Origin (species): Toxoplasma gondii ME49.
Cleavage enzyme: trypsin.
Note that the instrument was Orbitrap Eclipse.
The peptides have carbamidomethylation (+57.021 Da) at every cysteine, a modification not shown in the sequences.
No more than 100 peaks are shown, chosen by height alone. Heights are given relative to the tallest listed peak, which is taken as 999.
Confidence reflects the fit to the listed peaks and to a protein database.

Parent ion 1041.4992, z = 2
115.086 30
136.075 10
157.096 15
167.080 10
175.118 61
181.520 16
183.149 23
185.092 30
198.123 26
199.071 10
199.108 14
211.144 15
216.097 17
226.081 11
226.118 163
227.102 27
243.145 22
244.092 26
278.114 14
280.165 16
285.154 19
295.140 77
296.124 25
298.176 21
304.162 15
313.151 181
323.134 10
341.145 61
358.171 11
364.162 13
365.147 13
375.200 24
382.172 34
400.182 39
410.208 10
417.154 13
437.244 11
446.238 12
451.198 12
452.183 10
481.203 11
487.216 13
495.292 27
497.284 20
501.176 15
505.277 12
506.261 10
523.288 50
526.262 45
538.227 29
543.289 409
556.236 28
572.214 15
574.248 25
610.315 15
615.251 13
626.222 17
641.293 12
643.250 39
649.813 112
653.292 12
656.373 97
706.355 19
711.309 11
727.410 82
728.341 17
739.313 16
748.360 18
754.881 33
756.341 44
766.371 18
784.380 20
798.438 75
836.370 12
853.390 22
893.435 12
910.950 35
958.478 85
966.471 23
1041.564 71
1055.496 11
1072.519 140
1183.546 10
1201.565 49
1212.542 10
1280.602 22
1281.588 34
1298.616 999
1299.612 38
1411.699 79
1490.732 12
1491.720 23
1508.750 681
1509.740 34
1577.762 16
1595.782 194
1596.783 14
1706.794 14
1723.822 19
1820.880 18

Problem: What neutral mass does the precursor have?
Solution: 2080.984 Da, from (m/z − 1.00728) × 2.

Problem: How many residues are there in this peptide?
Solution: 20 residues in total.

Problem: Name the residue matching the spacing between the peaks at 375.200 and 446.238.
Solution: It works out to 71.038, which fits alanine (A) (residue mass 71.037).

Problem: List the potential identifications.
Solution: SSSPQSPLPENCAALPAAER
Confidence: 99%

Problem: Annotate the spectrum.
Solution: 1298.616 -> y12 | 1508.750 -> y14 | 543.289 -> y5 | 1595.782 -> y15 | 313.151 -> internal SPQ | 226.118 -> internal PQ | 1072.519 -> y10 | 649.813 -> y12^2 | 656.373 -> y6 | 958.478 -> y9 | 727.410 -> y7 | 1411.699 -> y13 | 295.140 -> internal SPQ-18 | 798.438 -> y8 | 341.145 -> b4-18 | 175.118 -> y1 | 523.288 -> internal PQSPL | 1201.565 -> y11 | 526.262 -> y5-17 | 400.182 -> internal SSPQ | 643.250 -> internal PENCAA | 1299.612 -> y12 13C | 910.950 -> y17^2 | 1281.588 -> y12-17 | 754.881 -> y14^2 | 185.092 -> internal SP | 556.236 -> b6-18 | 227.102 -> internal PE | 244.092 -> b3-18 | 198.123 -> internal PQ-28 | 574.248 -> b6 | 375.200 -> y3 | 1491.720 -> y14-17 | 183.149 -> internal PL-28 | 1280.602 -> y12-18 | 298.176 -> internal SPL | 784.380 -> b8 | 706.355 -> y13^2 | 766.371 -> b8-18 | 1820.880 -> y17 | 216.097 -> internal QS | 280.165 -> internal SPL-18 | 1577.762 -> y15-18 | 501.176 -> internal PENC | 304.162 -> y2 | 157.096 -> internal SP-28 | 211.144 -> internal PL | 572.214 -> internal PENCA | 199.108 -> internal PE-28 | 1596.783 -> y15 13C | 487.216 -> b5 | 417.154 -> internal NCAA | 653.292 -> b7-18 | 446.238 -> y4 | 1490.732 -> y14-18 | 641.293 -> y12-17^2 | 711.309 -> internal PLPENC | 358.171 -> y3-17 | 1055.496 -> y10-17 | 167.080 -> internal SP-18 | 1183.546 -> y11-18

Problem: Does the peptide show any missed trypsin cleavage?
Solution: The peptide contains none.

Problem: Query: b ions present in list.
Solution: b5, b6 and b8.

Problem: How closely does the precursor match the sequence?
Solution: The calculated m/z comes out at 1041.4997, for an error of -0.4 ppm.